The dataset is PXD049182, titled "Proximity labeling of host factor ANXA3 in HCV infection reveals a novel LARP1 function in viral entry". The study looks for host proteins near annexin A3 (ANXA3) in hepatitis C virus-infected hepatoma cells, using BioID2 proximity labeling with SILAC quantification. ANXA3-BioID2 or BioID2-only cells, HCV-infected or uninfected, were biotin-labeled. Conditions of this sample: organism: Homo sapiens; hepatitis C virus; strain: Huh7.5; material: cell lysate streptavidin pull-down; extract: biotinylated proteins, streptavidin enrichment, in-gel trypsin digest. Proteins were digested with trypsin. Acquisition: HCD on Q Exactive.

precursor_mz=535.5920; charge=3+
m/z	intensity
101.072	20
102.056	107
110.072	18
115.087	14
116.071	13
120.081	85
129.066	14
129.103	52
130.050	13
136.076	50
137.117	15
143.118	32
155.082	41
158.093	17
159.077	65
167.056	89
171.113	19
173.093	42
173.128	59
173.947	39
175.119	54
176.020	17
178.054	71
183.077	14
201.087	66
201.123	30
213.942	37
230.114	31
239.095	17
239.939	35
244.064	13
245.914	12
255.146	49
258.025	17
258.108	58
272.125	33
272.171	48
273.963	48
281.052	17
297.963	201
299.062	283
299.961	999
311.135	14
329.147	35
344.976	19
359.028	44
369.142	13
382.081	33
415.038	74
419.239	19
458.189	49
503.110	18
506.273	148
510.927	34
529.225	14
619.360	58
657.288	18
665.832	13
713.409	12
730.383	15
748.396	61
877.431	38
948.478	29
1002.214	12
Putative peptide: (+57.02)-AEAEAQAEELSFPR
Certainty: 70%
Alternative assignments: AE(+57.02)AEAQAEELSFPR - 10%; AEAE(+57.02)AQAEELSFPR - 5%; something unlisted - 15%
The doubt is over which residue is modified.
Protein match: Pyruvate carboxylase, mitochondrial (PC, P11498) | Location: 929-942 | Precursor neutral mass: 1603.754 Da
Peak identities, assuming the first: a1 101.07, imm E 102.06, imm F 120.08, b1 129.07, y1-NH3 158.09, y1 175.12, a2 230.11, y2-NH3 255.15, b2 258.11, internal AEA 272.13, y2 272.17, b3-H2O 311.14, b3 329.15, y3 419.24, b4 458.19, y4 506.27, b5 529.23, y5 619.36, b6 657.29, y6-H2O 730.38, y6 748.40, y7 877.43, y8 948.48